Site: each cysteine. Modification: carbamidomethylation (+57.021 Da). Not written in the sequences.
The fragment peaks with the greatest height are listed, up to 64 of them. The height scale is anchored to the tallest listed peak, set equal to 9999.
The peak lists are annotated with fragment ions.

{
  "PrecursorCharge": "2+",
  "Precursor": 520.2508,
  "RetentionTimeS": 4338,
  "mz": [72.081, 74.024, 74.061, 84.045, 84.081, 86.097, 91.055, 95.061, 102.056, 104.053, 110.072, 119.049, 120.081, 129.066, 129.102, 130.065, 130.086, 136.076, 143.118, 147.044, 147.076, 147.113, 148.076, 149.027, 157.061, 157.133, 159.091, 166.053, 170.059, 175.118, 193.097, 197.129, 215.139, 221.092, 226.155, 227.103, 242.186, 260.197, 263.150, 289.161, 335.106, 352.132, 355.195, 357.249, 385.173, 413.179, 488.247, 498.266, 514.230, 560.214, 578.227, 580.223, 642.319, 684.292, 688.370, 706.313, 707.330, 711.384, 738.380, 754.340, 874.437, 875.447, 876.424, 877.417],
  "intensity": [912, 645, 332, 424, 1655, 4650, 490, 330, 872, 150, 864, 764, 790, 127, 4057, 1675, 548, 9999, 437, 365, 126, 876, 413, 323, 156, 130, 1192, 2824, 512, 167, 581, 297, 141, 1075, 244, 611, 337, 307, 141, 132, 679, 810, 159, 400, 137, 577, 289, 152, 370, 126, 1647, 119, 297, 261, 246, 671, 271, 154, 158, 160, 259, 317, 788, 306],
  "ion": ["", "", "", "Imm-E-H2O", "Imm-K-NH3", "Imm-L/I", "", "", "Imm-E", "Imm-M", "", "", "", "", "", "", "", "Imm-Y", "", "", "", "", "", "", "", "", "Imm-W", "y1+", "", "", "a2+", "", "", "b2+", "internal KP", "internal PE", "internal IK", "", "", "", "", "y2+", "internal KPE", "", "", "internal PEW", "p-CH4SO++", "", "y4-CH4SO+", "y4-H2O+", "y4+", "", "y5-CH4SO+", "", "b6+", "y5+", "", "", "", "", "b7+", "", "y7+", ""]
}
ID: YGIKPEWM[+15.9949]
Est. probability: 99%
PTMs: oxidation on M8
Calculated monoisotopic mass: 1038.4845 Da
Bond coverage: 6 of 7
Neutral mass: 1038.487 Da
Stretches of unproven order: P5-E6

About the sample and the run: Source species: Homo sapiens. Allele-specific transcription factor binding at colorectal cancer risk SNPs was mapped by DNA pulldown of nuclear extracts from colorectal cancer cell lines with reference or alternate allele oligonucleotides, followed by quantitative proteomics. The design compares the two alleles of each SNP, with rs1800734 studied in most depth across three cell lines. Experimental condition: strain: LoVo. The spectra were recorded with HCD fragmentation.